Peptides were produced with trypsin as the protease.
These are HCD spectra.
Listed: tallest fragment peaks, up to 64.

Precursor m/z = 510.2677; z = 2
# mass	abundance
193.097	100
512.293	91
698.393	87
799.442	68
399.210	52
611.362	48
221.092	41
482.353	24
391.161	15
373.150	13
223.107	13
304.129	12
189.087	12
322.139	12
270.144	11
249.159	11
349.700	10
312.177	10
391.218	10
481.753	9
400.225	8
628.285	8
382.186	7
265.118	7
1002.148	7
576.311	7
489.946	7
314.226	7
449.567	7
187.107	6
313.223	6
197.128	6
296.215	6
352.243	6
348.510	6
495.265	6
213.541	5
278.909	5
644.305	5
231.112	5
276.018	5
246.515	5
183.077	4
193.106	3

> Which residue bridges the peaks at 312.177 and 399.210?
Observed 87.033, residue mass 87.032, matched to serine (S).

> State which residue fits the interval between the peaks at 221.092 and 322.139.
gap=101.047; residue=threonine (T); residue mass=101.048

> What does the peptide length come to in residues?
Residue count: 9.

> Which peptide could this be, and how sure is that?
GYTSVISHR, 99%

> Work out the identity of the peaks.
a_2 193.097 | y_4 512.293 | y_6 698.393 | y_7 799.442 | y_3 399.210 | y_5 611.362 | b_2 221.092 | b_4-H2O 391.161 | b_3-H2O 304.129 | internal TS 189.087 | b_3 322.139 | y_6++ 349.700 | y_2 312.177 | y_7-H2O++ 391.218 | y_8++ 481.753 | y_7++ 400.225 | y_3-NH3 382.186 | internal YT 265.118 | internal SV 187.107 | y_4-NH3 495.265

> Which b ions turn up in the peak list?
b2 and b3.